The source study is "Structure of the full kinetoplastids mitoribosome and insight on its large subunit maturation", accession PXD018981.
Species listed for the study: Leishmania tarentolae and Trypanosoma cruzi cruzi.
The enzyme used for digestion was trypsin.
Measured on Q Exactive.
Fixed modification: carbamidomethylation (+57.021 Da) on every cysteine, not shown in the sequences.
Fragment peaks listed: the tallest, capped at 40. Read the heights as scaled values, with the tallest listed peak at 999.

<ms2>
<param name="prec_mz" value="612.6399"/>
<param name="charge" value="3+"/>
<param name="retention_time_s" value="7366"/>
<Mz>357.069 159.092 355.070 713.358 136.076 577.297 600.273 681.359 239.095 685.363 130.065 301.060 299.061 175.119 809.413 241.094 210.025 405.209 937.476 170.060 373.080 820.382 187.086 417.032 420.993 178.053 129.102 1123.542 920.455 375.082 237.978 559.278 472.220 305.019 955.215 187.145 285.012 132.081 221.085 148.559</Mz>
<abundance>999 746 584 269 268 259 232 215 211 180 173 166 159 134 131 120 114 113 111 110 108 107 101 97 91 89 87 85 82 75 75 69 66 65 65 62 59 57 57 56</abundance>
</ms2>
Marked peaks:
mz,ion
175.119,y1+ +R
405.209,y3+ +TE
681.359,y5+ +YI
809.413,y6+ +Q
937.476,y7+ +Q
472.220,b4+
600.273,b5+ +Q
713.358,b6+ +L
920.455,y7-NH3+
685.363,a6+
136.076,Y immonium
159.092,W immonium
First choice: RDAEQLWQQYITER
Conf.: confident
Other candidates: none close
Modified residues: none | Molecular formula: C80H122N24O26 | Calculated monoisotopic mass: 1834.8962 Da | Bonds covered: 8 of 13 | Source protein: Large ribosomal subunit protein uL29m (LtaPh_0402500, A0A640K7U3) | Residues: 186-199 | Observed mass: 1834.898 Da | Order not shown by the fragments: R1-E4, Y10-I11, T12-E13